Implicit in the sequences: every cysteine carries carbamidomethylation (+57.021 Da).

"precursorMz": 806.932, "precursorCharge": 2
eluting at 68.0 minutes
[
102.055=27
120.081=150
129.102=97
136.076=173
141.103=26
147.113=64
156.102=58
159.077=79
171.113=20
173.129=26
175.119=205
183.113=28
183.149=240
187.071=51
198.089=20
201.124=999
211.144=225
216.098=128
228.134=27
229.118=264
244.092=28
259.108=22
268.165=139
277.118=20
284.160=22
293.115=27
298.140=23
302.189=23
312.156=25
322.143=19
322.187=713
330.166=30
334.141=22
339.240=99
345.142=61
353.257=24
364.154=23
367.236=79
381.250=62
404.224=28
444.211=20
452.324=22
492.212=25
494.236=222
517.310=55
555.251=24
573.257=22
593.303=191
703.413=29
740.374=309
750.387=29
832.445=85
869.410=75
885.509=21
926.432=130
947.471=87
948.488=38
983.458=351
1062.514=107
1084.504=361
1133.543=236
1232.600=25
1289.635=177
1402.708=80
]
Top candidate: LPLGVADDESVLGTAR - 99%
PTMs: none
Molecular formula: C69H117N19O25
Calculated mass: 1611.8468 Da
Backbone bonds with an ion: 12 of 15
Protein: Pirin (PHATRDRAFT_42930, B7FQ23)
Taxon: Phaeodactylum tricornutum
Neutral mass: 1611.849 Da
Residues the ladder does not order: S10-V11, G13-A15
What each peak is: 102.055 [imm. E]; 175.119 [y1]; 183.149 [a2]; 211.144 [b2]; 228.134 [int(GVA)]; 268.165 [int(PLG)]; 353.257 [a4]; 367.236 [int(PLGV)]; 381.250 [b4]; 404.224 [y4]; 517.310 [y5]; 703.413 [y7]; 750.387 [y15^2]; 832.445 [y8]; 947.471 [y9]; 1062.514 [y10]; 1133.543 [y11]; 1232.600 [y12]; 1289.635 [y13]; 1402.708 [y14]

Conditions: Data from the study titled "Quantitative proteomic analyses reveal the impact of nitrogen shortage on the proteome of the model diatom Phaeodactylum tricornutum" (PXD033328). The specimen is from Phaeodactylum tricornutum. Experimental condition: strain: Pt1 CCMP2561; material: cells; time: 7 days. The digesting enzyme was trypsin. Acquired on Q Exactive HF with HCD.